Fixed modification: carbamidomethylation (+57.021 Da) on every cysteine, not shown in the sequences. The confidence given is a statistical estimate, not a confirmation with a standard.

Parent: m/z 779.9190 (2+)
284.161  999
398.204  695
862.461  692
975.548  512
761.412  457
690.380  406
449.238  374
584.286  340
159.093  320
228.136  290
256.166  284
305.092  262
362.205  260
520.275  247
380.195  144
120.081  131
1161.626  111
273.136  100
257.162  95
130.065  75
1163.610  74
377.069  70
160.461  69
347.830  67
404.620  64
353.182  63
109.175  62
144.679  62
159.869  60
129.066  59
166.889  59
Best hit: [Formyl]-AALNWLTAGIASSQK - fairly high, 85%
PTMs: formylation on the N-terminus
Chemical formula: C69H111N19O22
Calculated monoisotopic mass: 1557.8151 Da
Explained intensity: 84%
Cleavages seen: 9 of 14
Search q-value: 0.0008
Precursor neutral mass: 1557.823 Da
Stretches of unproven order: A1-L3, G9-I10, S13-K15
Marked peaks:
| m/z | ion |
|---|---|
| 129.066 | internal AG |
| 159.093 | imm. W |
| 228.136 | internal LN |
| 256.166 | a3 |
| 257.162 | y2-H2O |
| 284.161 | b3 |
| 362.205 | y3 |
| 380.195 | b4-H2O |
| 398.204 | b4 |
| 449.238 | y4 |
| 520.275 | y5 |
| 584.286 | b5 |
| 690.380 | y7 |
| 761.412 | y8 |
| 862.461 | y9 |
| 975.548 | y10 |
| 1161.626 | y11 |

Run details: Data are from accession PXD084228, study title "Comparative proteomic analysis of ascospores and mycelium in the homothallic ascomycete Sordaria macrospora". Sample: Sordaria macrospora. Recorded for this sample: genotype: wild type; medium: SWG medium. The digesting enzyme was trypsin. For these measurements the instrument was Q Exactive HF and fragmentation was done by HCD.